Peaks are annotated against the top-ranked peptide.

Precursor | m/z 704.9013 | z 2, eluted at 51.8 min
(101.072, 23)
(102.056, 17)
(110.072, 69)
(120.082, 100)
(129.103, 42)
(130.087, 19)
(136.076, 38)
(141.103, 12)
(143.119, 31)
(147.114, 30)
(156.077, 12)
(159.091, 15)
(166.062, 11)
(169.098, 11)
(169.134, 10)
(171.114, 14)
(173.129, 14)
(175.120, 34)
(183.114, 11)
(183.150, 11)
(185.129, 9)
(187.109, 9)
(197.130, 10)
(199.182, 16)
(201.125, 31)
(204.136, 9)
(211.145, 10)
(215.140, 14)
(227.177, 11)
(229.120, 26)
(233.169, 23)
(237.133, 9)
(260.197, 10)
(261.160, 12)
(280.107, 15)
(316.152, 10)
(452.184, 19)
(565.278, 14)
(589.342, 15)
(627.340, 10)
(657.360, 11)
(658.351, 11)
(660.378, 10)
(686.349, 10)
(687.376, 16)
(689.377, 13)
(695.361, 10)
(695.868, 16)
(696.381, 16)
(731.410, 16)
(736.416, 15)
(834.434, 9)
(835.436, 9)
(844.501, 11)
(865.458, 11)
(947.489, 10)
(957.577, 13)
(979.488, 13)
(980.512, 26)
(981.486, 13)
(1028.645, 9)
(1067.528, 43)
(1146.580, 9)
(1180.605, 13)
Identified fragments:
| m/z | ion |
|---|---|
| 110.072 | immonium H |
| 129.103 | y1-H2O |
| 147.114 | y1 |
| 452.184 | b4 |
| 130.087 | y1-NH3 |
| 696.381 | p-NH3²⁺ |
| 280.107 | b2 |
| 565.278 | b5 |
| 844.501 | y8 |
| 166.062 | b1 |
| 260.197 | y2 |
| 1028.645 | y10 |
Proposed sequence: (+27.99)-HNTALLAATDLLK
Confidence: probable
Mods: formylation on the N-terminus; Precursor error: +11.3 ppm; Intensity explained: 23%; Organism: Homo sapiens

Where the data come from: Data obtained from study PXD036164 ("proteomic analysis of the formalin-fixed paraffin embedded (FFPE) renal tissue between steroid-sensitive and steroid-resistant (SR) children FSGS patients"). Sample: Homo sapiens. The digest was prepared with trypsin. For these measurements the instrument was Q Exactive HF and fragmentation was done by HCD.